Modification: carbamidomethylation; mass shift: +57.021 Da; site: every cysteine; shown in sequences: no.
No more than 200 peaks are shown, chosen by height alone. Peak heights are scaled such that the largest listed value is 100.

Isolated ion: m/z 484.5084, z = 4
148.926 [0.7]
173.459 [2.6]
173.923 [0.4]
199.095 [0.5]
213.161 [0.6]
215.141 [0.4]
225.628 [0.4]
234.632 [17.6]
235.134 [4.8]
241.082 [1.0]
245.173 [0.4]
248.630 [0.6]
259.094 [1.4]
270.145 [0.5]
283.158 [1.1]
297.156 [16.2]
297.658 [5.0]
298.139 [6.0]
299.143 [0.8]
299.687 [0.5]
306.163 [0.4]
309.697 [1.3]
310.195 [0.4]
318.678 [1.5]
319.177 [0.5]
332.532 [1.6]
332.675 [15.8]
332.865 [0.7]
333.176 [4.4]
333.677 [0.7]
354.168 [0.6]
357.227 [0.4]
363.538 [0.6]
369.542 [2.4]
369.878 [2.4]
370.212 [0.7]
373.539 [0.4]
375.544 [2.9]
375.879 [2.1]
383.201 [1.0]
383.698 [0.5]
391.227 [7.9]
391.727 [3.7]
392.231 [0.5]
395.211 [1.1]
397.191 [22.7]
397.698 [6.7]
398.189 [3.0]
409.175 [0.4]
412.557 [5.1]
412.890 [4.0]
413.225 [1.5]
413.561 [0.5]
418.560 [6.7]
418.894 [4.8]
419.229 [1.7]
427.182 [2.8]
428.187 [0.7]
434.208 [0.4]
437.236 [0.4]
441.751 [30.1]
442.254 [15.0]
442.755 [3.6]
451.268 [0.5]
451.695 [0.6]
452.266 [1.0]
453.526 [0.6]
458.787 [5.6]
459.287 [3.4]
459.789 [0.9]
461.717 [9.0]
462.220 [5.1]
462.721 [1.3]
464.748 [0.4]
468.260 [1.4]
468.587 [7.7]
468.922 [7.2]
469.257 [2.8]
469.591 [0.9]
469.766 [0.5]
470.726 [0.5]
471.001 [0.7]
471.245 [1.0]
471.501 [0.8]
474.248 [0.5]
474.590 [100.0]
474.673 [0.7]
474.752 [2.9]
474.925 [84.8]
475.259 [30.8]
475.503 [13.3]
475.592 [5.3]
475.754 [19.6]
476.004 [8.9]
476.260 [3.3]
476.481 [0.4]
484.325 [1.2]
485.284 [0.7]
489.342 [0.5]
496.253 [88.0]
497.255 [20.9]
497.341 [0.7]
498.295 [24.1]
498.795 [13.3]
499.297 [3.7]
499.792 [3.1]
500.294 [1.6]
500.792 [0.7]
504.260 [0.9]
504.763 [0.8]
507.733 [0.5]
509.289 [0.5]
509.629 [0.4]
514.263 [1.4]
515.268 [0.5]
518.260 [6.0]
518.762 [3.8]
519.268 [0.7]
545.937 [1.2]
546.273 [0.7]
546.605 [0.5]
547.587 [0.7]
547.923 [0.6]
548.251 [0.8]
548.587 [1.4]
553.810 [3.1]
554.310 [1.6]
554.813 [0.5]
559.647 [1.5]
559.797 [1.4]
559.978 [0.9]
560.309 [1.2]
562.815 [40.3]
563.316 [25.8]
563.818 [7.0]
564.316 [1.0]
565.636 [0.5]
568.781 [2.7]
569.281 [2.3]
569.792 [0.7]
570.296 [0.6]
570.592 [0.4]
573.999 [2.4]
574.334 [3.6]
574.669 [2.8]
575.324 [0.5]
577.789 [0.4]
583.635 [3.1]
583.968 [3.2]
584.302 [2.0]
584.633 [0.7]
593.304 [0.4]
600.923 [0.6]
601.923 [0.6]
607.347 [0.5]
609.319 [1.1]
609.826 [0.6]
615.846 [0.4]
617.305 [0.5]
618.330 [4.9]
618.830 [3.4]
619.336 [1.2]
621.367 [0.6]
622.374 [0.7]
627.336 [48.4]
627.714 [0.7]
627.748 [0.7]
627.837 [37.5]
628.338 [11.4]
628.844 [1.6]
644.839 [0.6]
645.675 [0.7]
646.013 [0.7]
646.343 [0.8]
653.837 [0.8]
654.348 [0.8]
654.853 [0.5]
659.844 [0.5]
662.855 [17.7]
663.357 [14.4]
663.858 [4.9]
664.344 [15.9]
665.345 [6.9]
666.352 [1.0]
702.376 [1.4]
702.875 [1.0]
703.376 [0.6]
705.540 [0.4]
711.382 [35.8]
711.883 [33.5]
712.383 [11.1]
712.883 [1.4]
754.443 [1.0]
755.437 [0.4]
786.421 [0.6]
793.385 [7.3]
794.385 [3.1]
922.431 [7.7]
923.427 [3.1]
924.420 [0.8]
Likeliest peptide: EERVPAEEITYETLKK (very strong, 99%)
PTMs: none | Calculated mass: 1933.9997 Da | Backbone bonds with an ion: 10 of 15 | Protein: Protein EFR3 homolog B (Efr3b, Q6ZQ18) | Organism: Mus musculus | Precursor neutral mass: 1934.004 Da
Explained peaks: y4 = 489.342, y4^2 = 245.173, y5^2 = 309.697, y6^2 = 391.227, y7^2 = 441.751, y8^2 = 498.295, y8^3 = 332.532, y9^2 = 562.815, y9^3 = 375.544, y10^2 = 627.336, y10^3 = 418.560, y11^2 = 662.855, y12^2 = 711.382, y12^3 = 474.590, y14^3 = 559.647, b2 = 259.094, b4 = 514.263, b5^2 = 306.163, b8^2 = 470.726, b10^2 = 577.789, y9-H2O^2 = 553.810, y10-H2O^2 = 618.330, y11-NH3^2 = 654.348, y12-H2O^2 = 702.376, b2-H2O = 241.082, b3-H2O^2 = 199.095, b4-H2O = 496.253, b4-H2O^2 = 248.630, b5-H2O = 593.304, b5-H2O^2 = 297.156, b6-H2O = 664.344, b6-H2O^2 = 332.675, b7-H2O = 793.385, b8-H2O = 922.431, b8-H2O^2 = 461.717, b9-H2O^2 = 518.260, b10-H2O^2 = 568.781, precursor^3 = 645.675, internal IT = 215.141, internal PAE = 298.139, internal PAEE = 427.182, b5-H2O^2 13C = 297.658, internal PAE 13C = 299.143, y8^3 13C = 332.865, b6-H2O^2 13C = 333.176, b6-H2O^2 13C2 = 333.677, y9^3 13C = 375.879, y6^2 13C = 391.727, y6^2 13C2 = 392.231, y10^3 13C = 418.894, y10^3 13C2 = 419.229, internal PAEE 13C = 428.187, y7^2 13C = 442.254, y7^2 13C2 = 442.755, b8-H2O^2 13C = 462.220, b8-H2O^2 13C2 = 462.721, y12^3 13C = 474.925, y12^3 13C2 = 475.259, y12^3 13C3 = 475.592, b4-H2O 13C = 497.255, y8^2 13C = 498.795, y8^2 13C2 = 499.297, b4 13C = 515.268, b9-H2O^2 13C = 518.762, b9-H2O^2 13C2 = 519.268, y9-H2O^2 13C = 554.310, y9-H2O^2 13C2 = 554.813, y14^3 13C = 559.978, y14^3 13C2 = 560.309, y9^2 13C = 563.316, y9^2 13C2 = 563.818, y9^2 13C3 = 564.316, b10-H2O^2 13C = 569.281, y10-H2O^2 13C = 618.830, y10-H2O^2 13C2 = 619.336, y10^2 13C = 627.837, y10^2 13C2 = 628.338, y10^2 13C3 = 628.844, precursor^3 13C = 646.013, precursor^3 13C2 = 646.343, y11-NH3^2 13C = 654.853, y11^2 13C = 663.357, y11^2 13C2 = 663.858, b6-H2O 13C = 665.345, b6-H2O 13C2 = 666.352, y12-H2O^2 13C = 702.875, y12-H2O^2 13C2 = 703.376, y12^2 13C = 711.883, y12^2 13C2 = 712.383, y12^2 13C3 = 712.883, b7-H2O 13C = 794.385, b8-H2O 13C = 923.427

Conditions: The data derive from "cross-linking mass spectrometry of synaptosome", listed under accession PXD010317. The material is from Mus musculus. The sample: run type: fraction series; strain: C57BL/6; material: cerebellum; extract: synaptosome fraction; treatment: DSSO cross-linking; fraction: SCX fraction 18. Digestion of the proteins employed trypsin. Instrument: LTQ Orbitrap Elite (fragmentation by CID).